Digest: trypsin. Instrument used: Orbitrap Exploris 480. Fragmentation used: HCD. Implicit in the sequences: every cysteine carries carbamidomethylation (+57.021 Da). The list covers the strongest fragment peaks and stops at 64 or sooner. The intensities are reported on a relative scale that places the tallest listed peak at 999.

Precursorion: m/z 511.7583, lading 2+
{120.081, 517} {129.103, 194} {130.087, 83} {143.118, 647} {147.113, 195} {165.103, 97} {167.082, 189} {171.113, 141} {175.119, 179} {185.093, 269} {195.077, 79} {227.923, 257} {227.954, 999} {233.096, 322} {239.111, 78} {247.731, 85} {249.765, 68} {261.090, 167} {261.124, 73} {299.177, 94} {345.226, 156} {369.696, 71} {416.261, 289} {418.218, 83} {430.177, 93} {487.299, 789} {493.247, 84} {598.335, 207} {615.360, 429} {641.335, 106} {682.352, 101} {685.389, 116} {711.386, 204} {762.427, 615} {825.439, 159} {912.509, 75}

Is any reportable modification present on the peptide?
No, none.

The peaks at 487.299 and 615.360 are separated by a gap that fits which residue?
The match is glutamine (Q): gap 128.061, residue mass 128.059.

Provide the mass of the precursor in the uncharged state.
It comes to 1021.502 Da, via (m/z − 1.00728) × 2.

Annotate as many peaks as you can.
y1 +R 175.119, y3 +GI 345.226, y4 +A 416.261, y5 +A 487.299, y6 +Q 615.360, y7 +F 762.427, b2 +EM 261.090, y6-NH3 598.335, a2 233.096, int(GI-CO) 143.118, int(GI) 171.113, Imm-F 120.081

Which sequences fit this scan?
EMFQAAGIR
How sure: secure
Alternative assignments: nothing close